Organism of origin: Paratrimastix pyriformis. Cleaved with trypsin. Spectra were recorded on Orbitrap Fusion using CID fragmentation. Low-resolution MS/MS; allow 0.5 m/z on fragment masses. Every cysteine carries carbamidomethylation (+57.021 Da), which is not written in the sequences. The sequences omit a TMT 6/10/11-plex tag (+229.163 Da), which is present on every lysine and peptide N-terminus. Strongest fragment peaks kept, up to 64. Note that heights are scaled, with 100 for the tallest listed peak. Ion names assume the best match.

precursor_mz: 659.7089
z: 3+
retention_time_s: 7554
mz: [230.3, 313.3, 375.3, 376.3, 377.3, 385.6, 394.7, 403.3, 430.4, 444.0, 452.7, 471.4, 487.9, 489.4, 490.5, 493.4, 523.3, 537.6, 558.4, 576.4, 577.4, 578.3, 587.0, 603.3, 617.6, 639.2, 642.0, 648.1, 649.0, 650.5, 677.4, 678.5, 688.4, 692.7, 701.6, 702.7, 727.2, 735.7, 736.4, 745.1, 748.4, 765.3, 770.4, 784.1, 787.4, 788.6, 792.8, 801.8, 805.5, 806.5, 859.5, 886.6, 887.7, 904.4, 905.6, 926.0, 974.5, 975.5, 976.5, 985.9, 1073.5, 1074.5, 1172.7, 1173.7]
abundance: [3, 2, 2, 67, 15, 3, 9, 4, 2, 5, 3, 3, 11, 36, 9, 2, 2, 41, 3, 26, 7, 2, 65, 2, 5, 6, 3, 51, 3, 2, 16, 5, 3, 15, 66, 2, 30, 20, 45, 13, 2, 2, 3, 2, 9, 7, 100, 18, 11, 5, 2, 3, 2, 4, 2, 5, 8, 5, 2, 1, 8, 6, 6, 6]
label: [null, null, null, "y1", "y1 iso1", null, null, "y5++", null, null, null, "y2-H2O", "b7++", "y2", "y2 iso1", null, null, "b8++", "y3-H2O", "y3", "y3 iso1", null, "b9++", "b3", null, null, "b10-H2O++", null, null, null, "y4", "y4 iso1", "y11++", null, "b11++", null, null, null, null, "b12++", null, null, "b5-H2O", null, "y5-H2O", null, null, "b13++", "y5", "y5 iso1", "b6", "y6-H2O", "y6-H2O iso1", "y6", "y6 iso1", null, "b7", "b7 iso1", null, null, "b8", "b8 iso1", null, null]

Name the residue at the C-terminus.
K (lysine).

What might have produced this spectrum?
#1 MLENAADVVQTSLK (confidence 0.99)